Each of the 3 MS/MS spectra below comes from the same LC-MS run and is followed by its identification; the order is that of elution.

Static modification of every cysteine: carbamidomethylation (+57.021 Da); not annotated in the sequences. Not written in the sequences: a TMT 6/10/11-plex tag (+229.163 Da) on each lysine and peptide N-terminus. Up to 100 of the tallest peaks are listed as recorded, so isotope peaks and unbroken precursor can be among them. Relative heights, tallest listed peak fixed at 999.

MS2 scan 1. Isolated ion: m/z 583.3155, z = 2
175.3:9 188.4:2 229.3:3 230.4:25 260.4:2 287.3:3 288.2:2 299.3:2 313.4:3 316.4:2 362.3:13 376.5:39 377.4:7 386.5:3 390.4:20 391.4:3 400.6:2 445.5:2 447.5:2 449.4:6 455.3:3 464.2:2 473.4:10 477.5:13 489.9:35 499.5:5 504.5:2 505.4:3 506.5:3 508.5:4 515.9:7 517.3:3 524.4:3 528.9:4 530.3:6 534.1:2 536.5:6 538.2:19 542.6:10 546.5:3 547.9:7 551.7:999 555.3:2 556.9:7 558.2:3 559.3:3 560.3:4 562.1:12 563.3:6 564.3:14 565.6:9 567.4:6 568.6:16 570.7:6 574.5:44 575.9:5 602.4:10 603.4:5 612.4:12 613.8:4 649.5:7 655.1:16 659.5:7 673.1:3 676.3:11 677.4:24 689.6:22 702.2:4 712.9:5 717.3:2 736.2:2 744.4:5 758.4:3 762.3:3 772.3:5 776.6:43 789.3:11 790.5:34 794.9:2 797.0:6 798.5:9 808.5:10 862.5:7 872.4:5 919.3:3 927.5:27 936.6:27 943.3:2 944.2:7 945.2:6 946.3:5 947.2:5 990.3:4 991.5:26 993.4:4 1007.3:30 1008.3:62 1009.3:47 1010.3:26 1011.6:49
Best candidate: M[Oxidation]SVIWER [strong]
Calculated mass: 1164.6164 Da | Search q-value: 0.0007
Peaks accounted for: b6 at 991.5, precursor-H2O 2+ at 574.5

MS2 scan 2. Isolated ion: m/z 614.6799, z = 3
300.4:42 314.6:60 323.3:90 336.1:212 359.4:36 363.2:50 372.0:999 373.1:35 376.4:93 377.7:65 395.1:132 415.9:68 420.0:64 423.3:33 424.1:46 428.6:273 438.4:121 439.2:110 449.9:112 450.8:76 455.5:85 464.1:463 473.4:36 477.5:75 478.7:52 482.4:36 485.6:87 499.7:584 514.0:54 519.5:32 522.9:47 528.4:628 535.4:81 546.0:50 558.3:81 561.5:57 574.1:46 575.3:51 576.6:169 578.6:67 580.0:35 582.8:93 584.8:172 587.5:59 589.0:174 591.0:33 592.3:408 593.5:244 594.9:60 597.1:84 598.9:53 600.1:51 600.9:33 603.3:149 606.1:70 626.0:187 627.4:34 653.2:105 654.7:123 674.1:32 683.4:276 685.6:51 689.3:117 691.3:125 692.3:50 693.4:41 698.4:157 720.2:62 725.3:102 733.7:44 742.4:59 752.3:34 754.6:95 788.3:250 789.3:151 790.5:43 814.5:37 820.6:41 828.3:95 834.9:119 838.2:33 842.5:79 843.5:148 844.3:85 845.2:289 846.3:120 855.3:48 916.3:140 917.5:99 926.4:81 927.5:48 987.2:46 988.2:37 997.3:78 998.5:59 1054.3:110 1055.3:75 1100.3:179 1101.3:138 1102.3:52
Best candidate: RLQDLAAGPVGSLCR [very strong]
Calculated mass: 1841.0144 Da | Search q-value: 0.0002
Peaks accounted for: y5 at 592.3, y6 at 691.3, y7 at 788.3, y7 2+ at 395.1, y8 at 845.2, y8 2+ at 423.3, y9 at 916.3, b3 at 627.4, b4 at 742.4, b4 2+ at 372.0, b5 at 855.3, b6 at 926.4, b6 2+ at 464.1, b7 2+ at 499.7, b9 2+ at 576.6, b10 2+ at 626.0, b11 2+ at 654.7, b13 2+ at 754.6, b14 2+ at 834.9, y5-H2O at 574.1, b4-NH3 at 725.3, y6 13C at 692.3, y7 13C at 789.3, y8 13C at 846.3, b6 13C at 927.5

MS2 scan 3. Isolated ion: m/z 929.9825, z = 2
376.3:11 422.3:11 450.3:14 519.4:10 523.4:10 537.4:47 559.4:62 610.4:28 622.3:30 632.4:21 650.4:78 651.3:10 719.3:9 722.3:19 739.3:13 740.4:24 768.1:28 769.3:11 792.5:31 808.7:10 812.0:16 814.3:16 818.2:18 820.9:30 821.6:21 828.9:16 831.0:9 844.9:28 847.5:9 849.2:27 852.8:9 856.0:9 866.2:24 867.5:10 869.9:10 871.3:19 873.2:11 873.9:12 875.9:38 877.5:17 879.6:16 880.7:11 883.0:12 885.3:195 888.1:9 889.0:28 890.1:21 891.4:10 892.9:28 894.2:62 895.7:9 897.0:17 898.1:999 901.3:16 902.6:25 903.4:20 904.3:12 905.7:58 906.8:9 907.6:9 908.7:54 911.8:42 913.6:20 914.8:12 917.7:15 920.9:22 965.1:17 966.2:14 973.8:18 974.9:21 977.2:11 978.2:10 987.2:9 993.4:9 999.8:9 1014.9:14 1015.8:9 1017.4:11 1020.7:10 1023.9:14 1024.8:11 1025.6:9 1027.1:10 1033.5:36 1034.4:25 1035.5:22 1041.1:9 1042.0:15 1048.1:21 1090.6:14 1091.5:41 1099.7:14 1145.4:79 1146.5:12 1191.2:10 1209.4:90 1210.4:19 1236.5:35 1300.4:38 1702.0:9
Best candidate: GYSIPFM[Oxidation]GSDVSVVR [strong]
Calculated mass: 1857.9498 Da | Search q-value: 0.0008
Peaks accounted for: y5 at 559.4, y11 at 1209.4, b3 at 537.4, b4 at 650.4, b10 at 1300.4, b4-H2O at 632.4, a4 at 622.3, precursor-H2O 2+ at 920.9, b4 13C at 651.3, y11 13C at 1210.4

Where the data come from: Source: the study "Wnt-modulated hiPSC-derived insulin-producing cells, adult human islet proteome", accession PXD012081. Source species: Homo sapiens. Recorded for this sample: run type: fraction series; material: hiPSC-derived pancreatic endocrine cells and adult pancreatic islets (mixed in TMT pool); extract: basic pH reversed-phase peptide fraction. Protein cleavage by trypsin. Acquired on Orbitrap Fusion with CID. Low-resolution MS/MS; allow 0.5 m/z on fragment masses.